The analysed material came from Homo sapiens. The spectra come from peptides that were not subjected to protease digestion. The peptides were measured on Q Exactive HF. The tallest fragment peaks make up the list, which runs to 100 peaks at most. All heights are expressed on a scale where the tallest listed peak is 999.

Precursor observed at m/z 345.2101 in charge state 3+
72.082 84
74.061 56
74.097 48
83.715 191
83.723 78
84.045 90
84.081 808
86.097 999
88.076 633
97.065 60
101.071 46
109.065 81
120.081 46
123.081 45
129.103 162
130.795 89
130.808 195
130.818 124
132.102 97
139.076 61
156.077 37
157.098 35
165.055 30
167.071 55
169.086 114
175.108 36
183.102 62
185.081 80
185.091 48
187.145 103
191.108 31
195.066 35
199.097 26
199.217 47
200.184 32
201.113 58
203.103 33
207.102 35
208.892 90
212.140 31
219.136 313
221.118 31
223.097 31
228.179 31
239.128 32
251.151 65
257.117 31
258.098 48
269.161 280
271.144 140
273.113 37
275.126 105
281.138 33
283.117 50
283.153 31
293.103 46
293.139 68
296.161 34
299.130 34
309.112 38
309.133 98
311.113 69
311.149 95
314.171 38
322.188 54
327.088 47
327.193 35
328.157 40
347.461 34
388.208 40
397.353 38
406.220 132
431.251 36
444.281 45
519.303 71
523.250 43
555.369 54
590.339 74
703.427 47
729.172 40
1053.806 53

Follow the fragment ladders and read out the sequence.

Precursor m/z = 345.2101, charge = 3+, neutral mass = 1032.608 Da.

y fragments, read from the C-terminus, starting with one water and one proton (19.018):
y1 132.102: +113.084 = L/I
y2 269.161: +137.059 = H
y3 406.220: +137.059 = H
y4 519.303: +113.083 = L/I
y5 590.339: +71.036 = A
y6 703.427: +113.088 = L/I
From the end of the y ladder to the whole peptide (MH+): 330.19 = a stretch that the mass alone does not identify

Combined: [gap 330.19]LALHHL. These steps give only the mass of each gap. Each L may be isoleucine.

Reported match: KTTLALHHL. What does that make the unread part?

The gap of 330.19 is KTT, calculated 330.190.
Total: 1032.608 Da calculated, 1032.608 Da from the precursor.

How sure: 99%
Identified fragments: imm. T = 74.061 | imm. K-NH3 = 84.081 | imm. L/I = 86.097 | y1+ = 132.102 | b3-H2O++ = 157.098 | b2-H2O+ = 212.140 | y2-H2O+ = 251.151 | y2+ = 269.161 | b3-NH3+ = 314.171 | internal ALH = 322.188 | y3-H2O+ = 388.208 | y3+ = 406.220 | b4+ = 444.281 | y4+ = 519.303 | y5+ = 590.339 | y6+ = 703.427